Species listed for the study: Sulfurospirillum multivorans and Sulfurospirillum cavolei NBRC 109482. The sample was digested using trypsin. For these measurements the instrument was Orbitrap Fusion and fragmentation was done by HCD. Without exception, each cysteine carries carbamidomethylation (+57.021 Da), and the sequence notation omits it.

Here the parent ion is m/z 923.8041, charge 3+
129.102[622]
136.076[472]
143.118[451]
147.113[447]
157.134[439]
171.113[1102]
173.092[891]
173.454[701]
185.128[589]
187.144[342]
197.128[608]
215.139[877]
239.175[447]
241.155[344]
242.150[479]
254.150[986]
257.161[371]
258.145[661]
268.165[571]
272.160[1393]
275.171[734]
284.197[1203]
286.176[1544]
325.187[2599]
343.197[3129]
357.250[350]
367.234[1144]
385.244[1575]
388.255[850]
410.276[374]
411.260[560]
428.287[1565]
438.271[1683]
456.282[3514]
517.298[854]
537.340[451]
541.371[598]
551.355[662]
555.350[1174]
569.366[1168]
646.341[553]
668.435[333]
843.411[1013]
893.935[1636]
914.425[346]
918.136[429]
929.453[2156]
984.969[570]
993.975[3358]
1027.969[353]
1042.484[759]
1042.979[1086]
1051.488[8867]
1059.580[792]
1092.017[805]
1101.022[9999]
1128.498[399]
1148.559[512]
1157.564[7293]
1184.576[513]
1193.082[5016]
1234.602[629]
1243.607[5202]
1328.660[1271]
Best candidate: IGITALVDEATGYQYDREKEELQK
P(correct): 0.99
PTMs: none
Share of listed intensity explained: 92%
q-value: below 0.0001
Protein match: Bacteriophage Mx8 p63 C-terminal domain-containing protein (SMUL_1796, A0AA86ALX3)
Position in protein: 144-167
Protein's organism: Sulfurospirillum multivorans
Residues the ladder does not order: G12-D16, R17-K19
Fragment assignments: y1-H2O at 129.102; immonium Y at 136.076; a2 at 143.118; y1 at 147.113; AL-CO internal at 157.134; b2 at 171.113; TA internal at 173.092; AL internal at 185.128; IT-CO internal at 187.144; IT-H2O internal at 197.128; IT internal at 215.139; LQ internal at 242.150; GIT-H2O internal at 254.150; y2-H2O at 257.161; y2-NH3 at 258.145; ITA-H2O internal at 268.165; GIT internal at 272.160; y2 at 275.171; b3 at 284.197; ITA internal at 286.176; GITA internal at 343.197; a4 at 357.250; b4-H2O at 367.234; b4 at 385.244; y3 at 388.255; a5 at 428.287; b5-H2O at 438.271; b5 at 456.282; y4 at 517.298; a6 at 541.371; b6-H2O at 551.355; b6 at 569.366; y5 at 646.341; b7 at 668.435; y13^2 at 843.411; y14^2 at 893.935; precursor-NH3^3 at 918.136; y15^2 at 929.453; y16-H2O^2 at 984.969; y16^2 at 993.975; y17-H2O^2 at 1042.484; y17-NH3^2 at 1042.979; y17^2 at 1051.488; y8 at 1059.580; y18-H2O^2 at 1092.017; y18^2 at 1101.022; y19-H2O^2 at 1148.559; y19^2 at 1157.564; y20-NH3^2 at 1184.576; y20^2 at 1193.082; y21-H2O^2 at 1234.602; y21^2 at 1243.607; y23^2 at 1328.660